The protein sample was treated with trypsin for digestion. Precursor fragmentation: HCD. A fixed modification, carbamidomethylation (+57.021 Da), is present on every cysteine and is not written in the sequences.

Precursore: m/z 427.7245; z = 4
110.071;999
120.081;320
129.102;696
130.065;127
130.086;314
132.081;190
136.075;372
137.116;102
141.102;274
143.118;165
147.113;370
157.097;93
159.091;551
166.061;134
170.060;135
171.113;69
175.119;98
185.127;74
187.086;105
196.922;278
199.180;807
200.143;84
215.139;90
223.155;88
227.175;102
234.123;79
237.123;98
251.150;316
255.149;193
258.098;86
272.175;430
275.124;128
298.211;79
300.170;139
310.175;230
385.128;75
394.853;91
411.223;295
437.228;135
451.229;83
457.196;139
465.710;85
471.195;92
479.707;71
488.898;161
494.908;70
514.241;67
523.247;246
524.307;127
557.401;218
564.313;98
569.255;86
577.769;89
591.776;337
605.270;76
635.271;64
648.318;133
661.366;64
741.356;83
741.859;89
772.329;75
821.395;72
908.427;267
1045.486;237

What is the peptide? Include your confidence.
LIWIHHSCHITYK (0.99)

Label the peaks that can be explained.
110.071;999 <immonium H>
120.081;320 <?>
129.102;696 <y1-H2O>
130.065;127 <?>
130.086;314 <y1-NH3>
132.081;190 <?>
136.075;372 <immonium Y>
137.116;102 <?>
141.102;274 <?>
143.118;165 <?>
147.113;370 <y1>
157.097;93 <?>
159.091;551 <immonium W>
166.061;134 <?>
170.060;135 <?>
171.113;69 <?>
175.119;98 <?>
185.127;74 <?>
187.086;105 <?>
196.922;278 <?>
199.180;807 <a2>
200.143;84 <?>
215.139;90 <internal IT>
223.155;88 <internal IH-CO>
227.175;102 <b2>
234.123;79 <?>
237.123;98 <?>
251.150;316 <internal IH>
255.149;193 <?>
258.098;86 <?>
272.175;430 <internal IW-CO>
275.124;128 <internal HH>
298.211;79 <?>
300.170;139 <internal IW>
310.175;230 <y2>
385.128;75 <internal HSC>
394.853;91 <y9+++>
411.223;295 <y3>
437.228;135 <internal WIH>
451.229;83 <?>
457.196;139 <?>
465.710;85 <?>
471.195;92 <?>
479.707;71 <?>
488.898;161 <?>
494.908;70 <?>
514.241;67 <y8-H2O++>
523.247;246 <y8++>
524.307;127 <y4>
557.401;218 <?>
564.313;98 <?>
569.255;86 <?>
577.769;89 <?>
591.776;337 <y9++>
605.270;76 <?>
635.271;64 <?>
648.318;133 <y10++>
661.366;64 <y5>
741.356;83 <y11++>
741.859;89 <y11++ isotope>
772.329;75 <?>
821.395;72 <y6>
908.427;267 <y7>
1045.486;237 <y8>

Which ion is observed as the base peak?
m/z 110.071 is labelled immonium H, which refers to the immonium ion of histidine.

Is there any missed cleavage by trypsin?
None were missed.

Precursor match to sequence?
The theoretical m/z is 427.7252, which gives an error of -1.5 ppm.